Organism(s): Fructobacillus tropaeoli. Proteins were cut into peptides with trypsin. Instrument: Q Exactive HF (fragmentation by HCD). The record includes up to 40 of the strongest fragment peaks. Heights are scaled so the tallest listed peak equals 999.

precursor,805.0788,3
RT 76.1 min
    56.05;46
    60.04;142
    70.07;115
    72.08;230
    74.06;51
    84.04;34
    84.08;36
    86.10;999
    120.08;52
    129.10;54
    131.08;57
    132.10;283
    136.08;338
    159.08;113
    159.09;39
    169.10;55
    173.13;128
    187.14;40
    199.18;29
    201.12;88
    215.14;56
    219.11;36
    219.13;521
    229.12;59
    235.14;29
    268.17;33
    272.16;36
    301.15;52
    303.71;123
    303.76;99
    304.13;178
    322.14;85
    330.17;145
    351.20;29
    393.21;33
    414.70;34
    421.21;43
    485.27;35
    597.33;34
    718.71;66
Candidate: GTYVSNVALSSTM(+15.99)SPAVTLDLASL
Chance of being right: 60%
Lower-ranked matches: other (40%)
Peak annotations: 60.04 = Imm-S, 70.07 = Imm-P, 72.08 = Imm-V, 74.06 = Imm-T, 86.10 = Imm-L/I, 131.08 = a2, 132.10 = y1, 136.08 = Imm-Y, 159.08 = b2, 169.10 = int(PA), 187.14 = int(TL-CO), 201.12 = y2-H2O, 215.14 = int(TL), 219.13 = y2, 229.12 = int(LD), 268.17 = int(PAV), 272.16 = y3-H2O, 301.15 = int(VSN), 304.13 = b3-H2O, 322.14 = b3, 330.17 = int(TLD), 393.21 = a4, 421.21 = b4